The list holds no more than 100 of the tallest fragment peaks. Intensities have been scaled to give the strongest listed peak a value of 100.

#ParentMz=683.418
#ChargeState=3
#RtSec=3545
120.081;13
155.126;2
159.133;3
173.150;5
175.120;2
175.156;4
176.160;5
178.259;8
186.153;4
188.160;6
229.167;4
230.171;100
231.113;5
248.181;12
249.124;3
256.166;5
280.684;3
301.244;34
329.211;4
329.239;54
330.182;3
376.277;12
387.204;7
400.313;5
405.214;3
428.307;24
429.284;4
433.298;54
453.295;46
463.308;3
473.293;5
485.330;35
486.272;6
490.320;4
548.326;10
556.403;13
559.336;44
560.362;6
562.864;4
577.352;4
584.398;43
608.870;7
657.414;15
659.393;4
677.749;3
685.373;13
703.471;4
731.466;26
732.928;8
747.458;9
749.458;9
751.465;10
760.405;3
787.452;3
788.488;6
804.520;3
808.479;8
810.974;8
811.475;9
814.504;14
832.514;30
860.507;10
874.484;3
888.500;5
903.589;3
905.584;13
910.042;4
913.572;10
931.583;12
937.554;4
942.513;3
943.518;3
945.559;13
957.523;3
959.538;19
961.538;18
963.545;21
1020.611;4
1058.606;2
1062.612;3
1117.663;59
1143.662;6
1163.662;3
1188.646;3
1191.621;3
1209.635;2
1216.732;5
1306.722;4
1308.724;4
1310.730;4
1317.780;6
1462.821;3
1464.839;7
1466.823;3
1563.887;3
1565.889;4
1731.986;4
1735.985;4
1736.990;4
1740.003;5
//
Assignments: 376.277: y1, 433.298: y2, 548.326: y3, 905.584: y4, 453.295: y4 2+, 1020.611: y5, 1117.663: y6, 559.336: y6 2+, 1216.732: y7, 608.870: y7 2+, 1317.780: y8, 659.393: y8 2+, 1464.839: y9, 732.928: y9 2+, 810.974: y11 2+, 860.507: y12 2+, 329.239: b1, 428.307: b2, 485.330: b3, 584.398: b4, 731.466: b5, 832.514: b6, 931.583: b7, 1143.662: b9, 808.479: b11 2+, 814.504: b6-H2O, 913.572: b7-H2O, 301.244: a1, 400.313: a2, 556.403: a4, 703.471: a5, 804.520: a6, 903.589: a7, 677.749: precursor-NH3 3+, 231.113: internal FT-H2O, 249.124: internal FT, 256.166: internal VGV, 405.214: internal GVFT, 473.293: internal DK[TMT6plex], 685.373: internal PDK[TMT6plex]D, 120.081: Imm-F, 230.171: whole tag, 811.475: y11 2+ 13C
Candidates:
* [TMT6plex]-VVGVFTVPDK[TMT6plex]DGK[TMT6plex] [0.99]
PTMs: a TMT 6/10/11-plex tag on the N-terminus, a TMT 6/10/11-plex tag on K10 and a TMT 6/10/11-plex tag on K13
Monoisotopic mass: 2047.2286 Da
Intensity explained: 71%
Bond coverage: 12 of 12
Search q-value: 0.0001

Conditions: The specimen is from Cricetulus griseus. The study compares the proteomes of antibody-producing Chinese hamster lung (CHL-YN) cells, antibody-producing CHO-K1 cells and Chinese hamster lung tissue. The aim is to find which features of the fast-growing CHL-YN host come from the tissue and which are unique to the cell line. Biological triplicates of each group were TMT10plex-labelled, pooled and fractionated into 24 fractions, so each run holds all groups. Experimental condition: tmt channels: CHO-K1-IgG cells, CHL-YN-IgG cells, lung tissue (triplicates); fraction: 24. Enzyme: trypsin. Setup: Orbitrap Fusion Lumos, HCD.